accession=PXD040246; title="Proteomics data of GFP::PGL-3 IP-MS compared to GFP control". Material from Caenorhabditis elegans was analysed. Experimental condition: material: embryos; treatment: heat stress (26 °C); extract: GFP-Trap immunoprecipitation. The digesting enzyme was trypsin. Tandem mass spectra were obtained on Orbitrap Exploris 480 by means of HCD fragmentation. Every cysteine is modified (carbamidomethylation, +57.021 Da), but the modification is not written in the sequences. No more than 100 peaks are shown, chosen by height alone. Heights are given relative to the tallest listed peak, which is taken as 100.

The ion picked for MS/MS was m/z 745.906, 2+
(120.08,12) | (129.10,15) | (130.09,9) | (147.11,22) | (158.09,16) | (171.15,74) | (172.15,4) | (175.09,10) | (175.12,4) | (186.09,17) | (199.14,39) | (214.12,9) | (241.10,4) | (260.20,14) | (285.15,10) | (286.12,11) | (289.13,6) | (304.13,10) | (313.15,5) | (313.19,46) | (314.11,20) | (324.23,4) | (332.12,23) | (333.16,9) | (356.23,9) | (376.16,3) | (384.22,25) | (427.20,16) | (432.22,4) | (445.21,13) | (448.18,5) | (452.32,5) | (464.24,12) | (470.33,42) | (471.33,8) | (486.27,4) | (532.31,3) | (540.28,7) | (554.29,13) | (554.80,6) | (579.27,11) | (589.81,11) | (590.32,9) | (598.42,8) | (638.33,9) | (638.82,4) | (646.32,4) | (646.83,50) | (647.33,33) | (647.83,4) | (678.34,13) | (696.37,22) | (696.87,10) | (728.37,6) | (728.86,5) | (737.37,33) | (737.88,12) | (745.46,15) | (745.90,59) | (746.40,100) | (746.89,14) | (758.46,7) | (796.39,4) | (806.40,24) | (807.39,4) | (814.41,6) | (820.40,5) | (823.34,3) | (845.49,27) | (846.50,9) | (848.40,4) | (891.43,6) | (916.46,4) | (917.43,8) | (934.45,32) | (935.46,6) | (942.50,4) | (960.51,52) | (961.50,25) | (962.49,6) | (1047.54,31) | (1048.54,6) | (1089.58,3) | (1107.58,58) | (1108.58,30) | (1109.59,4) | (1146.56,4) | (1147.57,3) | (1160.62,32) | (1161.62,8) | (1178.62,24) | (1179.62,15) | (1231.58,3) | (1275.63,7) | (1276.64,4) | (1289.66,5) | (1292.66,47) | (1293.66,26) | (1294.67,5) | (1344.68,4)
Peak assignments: 147.11 y1, 260.20 y2, 470.33 y4, 598.42 y5, 758.46 y6, 845.49 y7, 960.51 y8, 1107.58 y9, 554.29 y9++, 1178.62 y10, 589.81 y10++, 1292.66 y11, 646.83 y11++, 696.37 y12++, 199.14 b2, 313.19 b3, 384.22 b4, 646.32 b6, 1344.68 b12, 129.10 y1-H2O, 130.09 y1-NH3, 452.32 y4-H2O, 942.50 y8-H2O, 1089.58 y9-H2O, 1275.63 y11-NH3, 171.15 a2, 356.23 a4, 745.90 parent++, 158.09 internal NA-CO, 186.09 internal NA, 214.12 internal VN, 285.15 internal VNA, 289.13 internal CK, 324.23 internal PLL, 333.16 internal NAF, 376.16 internal SCK, 432.22 internal VNAF, 448.18 internal NAFD, 120.08 F immonium, 172.15 a2 M+1, 471.33 y4 M+1, 554.80 y9++ M+1, 590.32 y10++ M+1, 647.33 y11++ M+1, 647.83 y11++ M+2, 696.87 y12++ M+1, 746.40 parent++ M+1, 846.50 y7 M+1, 1108.58 y9 M+1, 1109.59 y9 M+2, 1179.62 y10 M+1, 1276.64 y11-NH3 M+1, 1293.66 y11 M+1, 1294.67 y11 M+2
ID: VVNAFDSCKPLLK
Conf.: 99%
Monoisotopic mass: 1489.7963 Da
Share of listed intensity explained: 68%
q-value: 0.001
From protein: Guanyl-specific ribonuclease pgl-1 (pgl-1, Q9TZQ3)
Protein positions: 193-205
Species: Caenorhabditis elegans
Specificity: one end was not made by the enzyme
Residues the ladder does not order: P10-L11